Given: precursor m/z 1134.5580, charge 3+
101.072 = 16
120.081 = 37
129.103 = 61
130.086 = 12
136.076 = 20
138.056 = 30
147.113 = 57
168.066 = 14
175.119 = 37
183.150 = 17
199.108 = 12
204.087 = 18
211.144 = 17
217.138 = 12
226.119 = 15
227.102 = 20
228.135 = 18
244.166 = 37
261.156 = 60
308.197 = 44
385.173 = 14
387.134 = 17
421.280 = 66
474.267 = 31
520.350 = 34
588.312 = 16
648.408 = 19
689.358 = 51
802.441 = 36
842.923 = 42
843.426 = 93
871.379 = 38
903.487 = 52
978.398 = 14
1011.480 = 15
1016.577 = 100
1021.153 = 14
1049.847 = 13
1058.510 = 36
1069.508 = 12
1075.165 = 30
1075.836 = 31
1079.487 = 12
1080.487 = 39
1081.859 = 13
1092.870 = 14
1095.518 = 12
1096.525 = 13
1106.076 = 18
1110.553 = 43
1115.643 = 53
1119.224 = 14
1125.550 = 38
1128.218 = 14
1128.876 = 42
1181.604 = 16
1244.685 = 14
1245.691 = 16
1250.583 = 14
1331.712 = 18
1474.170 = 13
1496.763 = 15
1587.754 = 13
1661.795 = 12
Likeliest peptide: [Carbamyl]-PEEDNKSC[Carbamidomethyl]YPPLIVQPC[Carbamidomethyl]SEVLTLTNNVNK (confidence 75%) / PEEDNK[Carbamyl]SC[Carbamidomethyl]YPPLIVQPC[Carbamidomethyl]SEVLTLTNNVNK (confidence 10%)
These differ only in where the modification sits.
Protein match: Plexin-A2 (PLXNA2, O75051)
Location: 87-115
Organism: Homo sapiens
Observed mass: 3400.652 Da
Peak assignments (top candidate): immonium Q (101.072), y1-H2O (129.103), y1-NH3 (130.086), immonium Y (136.076), y1 (147.113), y2 (261.156), int(PPL) (308.197), int(PPLI) (421.280), y4 (474.267), int(PPLIV) (520.350), y5 (588.312), int(PPLIVQ) (648.408), y6 (689.358), y7 (802.441), y8 (903.487), y9 (1016.577), b18++ (1079.487), y10 (1115.643), prec-NH3+++ (1128.876), y11 (1244.685), y11 iso1 (1245.691), y12 (1331.712)

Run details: The specimen is from Homo sapiens. Conditions of this sample: material: bladder tissue; method: LC-MS/MS, Q Exactive HF. Precursors were fragmented using HCD.